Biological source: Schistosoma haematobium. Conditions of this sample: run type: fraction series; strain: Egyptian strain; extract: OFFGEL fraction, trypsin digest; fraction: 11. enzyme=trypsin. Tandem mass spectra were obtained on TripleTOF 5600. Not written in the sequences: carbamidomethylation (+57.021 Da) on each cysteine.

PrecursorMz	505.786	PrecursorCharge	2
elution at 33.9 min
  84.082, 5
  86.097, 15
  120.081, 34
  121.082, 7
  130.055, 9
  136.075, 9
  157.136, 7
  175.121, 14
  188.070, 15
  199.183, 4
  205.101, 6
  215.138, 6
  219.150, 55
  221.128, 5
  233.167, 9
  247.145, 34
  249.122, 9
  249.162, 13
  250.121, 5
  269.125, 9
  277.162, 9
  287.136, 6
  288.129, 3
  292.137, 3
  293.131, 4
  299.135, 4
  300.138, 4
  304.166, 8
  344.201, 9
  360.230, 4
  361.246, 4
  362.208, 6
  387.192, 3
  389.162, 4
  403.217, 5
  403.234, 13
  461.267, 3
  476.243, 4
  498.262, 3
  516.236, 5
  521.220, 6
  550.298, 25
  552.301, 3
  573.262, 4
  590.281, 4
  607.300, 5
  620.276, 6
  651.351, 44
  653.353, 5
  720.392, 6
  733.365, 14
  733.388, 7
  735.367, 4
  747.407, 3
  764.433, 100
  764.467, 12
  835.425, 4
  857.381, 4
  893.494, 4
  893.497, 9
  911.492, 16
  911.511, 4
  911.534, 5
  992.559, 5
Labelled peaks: y(1) +R (175.121); y(2) +E (304.166); y(3) +V (403.234); y(4) +F (550.298); y(5) +T (651.351); y(6) +L (764.433); y(7) +F (911.492); b(2) +VF (247.145); b(3) +L (360.230); b(4) +T (461.267); y(2)-17 (287.136); y(6)-17 (747.407); y(7)-18 (893.494); a(2) (219.150); internal FLT-18 (344.201); internal FLT (362.208); imm L/I (86.097); imm F (120.081)
Proposed sequence: VFLTFVER (prob. 0.99)
PTMs: none; Elemental formula: C49H75N11O12; Backbone bonds with an ion: 7 of 7; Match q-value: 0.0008; Observed mass: 1009.557 Da; Order not shown by the fragments: none